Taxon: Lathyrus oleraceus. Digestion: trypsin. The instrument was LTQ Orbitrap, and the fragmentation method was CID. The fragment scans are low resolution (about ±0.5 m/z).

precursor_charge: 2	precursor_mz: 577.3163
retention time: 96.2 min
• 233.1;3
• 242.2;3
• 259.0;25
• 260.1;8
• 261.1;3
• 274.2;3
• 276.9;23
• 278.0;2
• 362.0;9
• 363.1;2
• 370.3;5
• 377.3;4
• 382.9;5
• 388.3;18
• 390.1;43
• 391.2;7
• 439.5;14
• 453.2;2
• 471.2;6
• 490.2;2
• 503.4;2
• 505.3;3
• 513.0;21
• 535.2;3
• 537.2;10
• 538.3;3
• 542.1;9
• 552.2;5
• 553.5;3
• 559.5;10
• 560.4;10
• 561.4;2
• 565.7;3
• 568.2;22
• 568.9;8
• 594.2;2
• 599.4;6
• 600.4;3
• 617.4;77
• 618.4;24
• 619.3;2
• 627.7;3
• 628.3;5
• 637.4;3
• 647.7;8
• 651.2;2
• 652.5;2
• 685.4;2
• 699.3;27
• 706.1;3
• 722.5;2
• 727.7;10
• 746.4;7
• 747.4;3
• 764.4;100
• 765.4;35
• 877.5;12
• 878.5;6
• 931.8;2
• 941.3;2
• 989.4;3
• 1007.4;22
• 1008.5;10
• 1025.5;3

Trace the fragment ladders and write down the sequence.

With m/z 577.3163 and charge 2+, the precursor has a neutral mass of 1152.618 Da.

The y ions, taken from the C-terminus, build up from water plus a proton (19.018):
y(n) 388.3: +369.3 = an unresolved gap
y(n) 503.4: +115.1 = D
y(n) 560.4: +57.0 = G
y(n) 617.4: +57.0 = G
y(n) 764.4: +147.0 = F
y(n) 877.5: +113.1 = L/I
Final y -> MH+: 276.1 = perhaps E + F, or E + M(+15.99), or L/I + Y (order unknown)

We read the b series from the N-terminus, starting from a proton (1.007):
b2 276.9: +275.9 = perhaps E + F, or E + M(+15.99), or L/I + Y (order unknown)
b3 390.1: +113.2 = L/I
b4 537.2: +147.1 = F
b5 594.2: +57.0 = G
b6 651.2: +57.0 = G
b(n) 1007.4: +356.2 = an unresolved gap
Between the last b ion and the whole peptide (MH+ - H2O): 128.2 = K/Q

b 1007.4 plus y 388.3 differs from the neutral mass plus two protons by 241.1 = perhaps K/Q + L/I (order unknown)

What the steps support is <gap 275.9>LFGGD<gap 241.1>(K/Q); they leave the rest open. Read L as L or I.

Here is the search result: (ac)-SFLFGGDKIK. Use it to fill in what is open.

- (ac)-SF: calculated 276.111, observed 275.9
- KI: calculated 241.179, observed 241.1
Total: 1152.618 Da calculated, 1152.618 Da from the precursor.

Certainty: almost certain
Peak assignments:
y3: 388.3
y4: 503.4
y5: 560.4
y6: 617.4
y7: 764.4
y7++: 382.9
y8: 877.5
y8++: 439.5
y9++: 513.0
b2: 276.9
b3: 390.1
b4: 537.2
b5: 594.2
b6: 651.2
b9: 1007.4
y2-H2O: 242.2
y3-H2O: 370.3
y6-H2O: 599.4
y7-H2O: 746.4
b2-H2O: 259.0
b9-H2O: 989.4
precursor-H2O++: 568.2
b3 isotope: 391.2
b4 isotope: 538.3
y5 isotope: 561.4
y6 isotope: 618.4
y7 isotope: 765.4
y8 isotope: 878.5
b9 isotope: 1008.5